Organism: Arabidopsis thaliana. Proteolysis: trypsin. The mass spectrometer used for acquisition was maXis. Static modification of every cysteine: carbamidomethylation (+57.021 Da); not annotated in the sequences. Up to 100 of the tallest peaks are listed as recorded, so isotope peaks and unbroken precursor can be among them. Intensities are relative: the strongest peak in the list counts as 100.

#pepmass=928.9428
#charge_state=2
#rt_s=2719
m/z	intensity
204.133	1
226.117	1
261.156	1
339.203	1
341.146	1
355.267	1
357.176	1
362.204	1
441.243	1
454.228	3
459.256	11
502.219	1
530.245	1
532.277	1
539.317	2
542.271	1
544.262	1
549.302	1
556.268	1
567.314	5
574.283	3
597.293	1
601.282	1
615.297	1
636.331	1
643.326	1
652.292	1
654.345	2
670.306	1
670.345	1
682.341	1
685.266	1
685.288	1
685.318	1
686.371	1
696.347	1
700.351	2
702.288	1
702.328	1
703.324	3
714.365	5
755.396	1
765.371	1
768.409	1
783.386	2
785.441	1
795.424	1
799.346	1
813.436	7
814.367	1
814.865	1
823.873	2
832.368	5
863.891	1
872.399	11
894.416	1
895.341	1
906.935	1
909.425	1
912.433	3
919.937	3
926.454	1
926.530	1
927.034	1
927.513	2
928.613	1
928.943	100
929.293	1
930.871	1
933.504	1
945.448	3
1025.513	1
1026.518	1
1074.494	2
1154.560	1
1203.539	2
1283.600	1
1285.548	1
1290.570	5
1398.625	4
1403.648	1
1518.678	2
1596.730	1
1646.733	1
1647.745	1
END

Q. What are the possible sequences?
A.
- LPQDLSEEIEEDPTGGK (prob. 0.99)

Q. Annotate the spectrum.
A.
ion	m/z
y2	204.13
PQ internal	226.12
y3	261.16
b3	339.20
PQD internal	341.15
QDL internal	357.18
y4	362.20
y5-H2O	441.24
b4	454.23
y5	459.26
a5	539.32
b5-H2O	549.30
y6-H2O	556.27
b5	567.31
y6	574.28
b6-H2O	636.33
b6	654.35
PQDLSE internal	670.31
y7-H2O	685.32
y13++	702.33
y7	703.32
a7	755.40
b7-H2O	765.37
b7	783.39
y15-H2O++	814.87
y15++	823.87
y8	832.37
y16-NH3++	863.89
y16++	872.40
b8-H2O	894.42
b8	912.43
precursor-H2O++	919.94
precursor++	928.94
y9	945.45
b9	1025.51
b9 isotope	1026.52
y10	1074.49
b10	1154.56
y11	1203.54
b11	1283.60
y12	1290.57
b12	1398.63
y13	1403.65
y14	1518.68
b14	1596.73
y15	1646.73
y15 isotope	1647.75